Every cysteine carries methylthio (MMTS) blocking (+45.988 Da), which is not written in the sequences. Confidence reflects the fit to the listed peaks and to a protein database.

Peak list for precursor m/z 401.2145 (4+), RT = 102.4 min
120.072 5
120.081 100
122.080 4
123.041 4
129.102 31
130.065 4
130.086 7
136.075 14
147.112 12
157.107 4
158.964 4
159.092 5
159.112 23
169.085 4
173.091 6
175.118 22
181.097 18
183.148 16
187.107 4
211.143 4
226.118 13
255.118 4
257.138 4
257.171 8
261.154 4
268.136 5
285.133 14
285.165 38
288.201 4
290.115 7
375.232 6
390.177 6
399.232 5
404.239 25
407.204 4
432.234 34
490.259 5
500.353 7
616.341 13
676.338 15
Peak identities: y1 (147.112); y2 (261.154); y5 (490.259); y6 (676.338); y7^2 (407.204); b2 (285.165); b3 (432.234); y1-18 (129.102); y1-17 (130.086); b2-17 (268.136); a2 (257.171); a3 (404.239); int PI-28 (183.148); int PI (211.143); int FH-28 (257.138); int FH (285.133); immonium F (120.081); immonium W (159.092)
First choice: RQFPIFHWSAANK
ID confidence: 99%
Modified residues: none
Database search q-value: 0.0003
Source protein: COPII coat assembly protein SEC16 (SEC16, P48415)
Protein's organism: Saccharomyces cerevisiae
Measured neutral mass: 1600.829 Da
Residues whose order the peaks leave open: R1-Q2, P4-F6, S9-A11

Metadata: The biological source of the sample is Saccharomyces cerevisiae. The sample: material: whole cell lysate, affinity pulldown eluate; medium: YPD; time: mid-exponential phase. Digest: trypsin. The measurements were made on Q Exactive.